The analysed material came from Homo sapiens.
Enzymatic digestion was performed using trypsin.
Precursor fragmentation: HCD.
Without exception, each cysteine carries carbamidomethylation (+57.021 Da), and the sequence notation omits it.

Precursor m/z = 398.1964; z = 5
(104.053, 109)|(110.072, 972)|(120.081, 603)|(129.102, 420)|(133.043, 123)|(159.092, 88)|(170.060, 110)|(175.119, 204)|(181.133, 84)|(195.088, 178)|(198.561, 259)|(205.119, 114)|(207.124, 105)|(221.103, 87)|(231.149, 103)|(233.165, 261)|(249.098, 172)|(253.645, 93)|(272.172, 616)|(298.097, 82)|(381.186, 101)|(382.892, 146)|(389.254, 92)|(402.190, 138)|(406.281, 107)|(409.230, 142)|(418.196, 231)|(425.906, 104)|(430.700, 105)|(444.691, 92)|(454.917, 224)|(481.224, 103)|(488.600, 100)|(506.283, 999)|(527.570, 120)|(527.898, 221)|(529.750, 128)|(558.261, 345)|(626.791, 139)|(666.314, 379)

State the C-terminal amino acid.
R (arginine).

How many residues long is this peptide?
17 residues in total.

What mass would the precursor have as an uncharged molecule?
Multiplying (m/z − 1.00728) by 5 gives a neutral mass of 1985.946 Da.

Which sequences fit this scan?
KFIQSMHGPTGHCPHPR
Est. probability: 99%

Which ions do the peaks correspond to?
m/z 175.119: y1
m/z 272.172: y2
m/z 409.230: y3
m/z 205.119: y3^2+
m/z 506.283: y4
m/z 253.645: y4^2+
m/z 666.314: y5
m/z 402.190: y6^2+
m/z 430.700: y7^2+
m/z 481.224: y8^2+
m/z 529.750: y9^2+
m/z 558.261: y10^2+
m/z 626.791: y11^2+
m/z 418.196: y11^3+
m/z 389.254: b3
m/z 195.088: internal HG
m/z 298.097: internal HC
m/z 104.053: imm M
m/z 110.072: imm H
m/z 120.081: imm F
m/z 133.043: imm C(cam)

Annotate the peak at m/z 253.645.
m/z 253.645 is labelled y4^2+, which refers to the last 4 residues (PHPR), charge 2+.

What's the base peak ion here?
The signal at m/z 506.283 corresponds to y4, namely the last 4 residues (PHPR), charge 1+.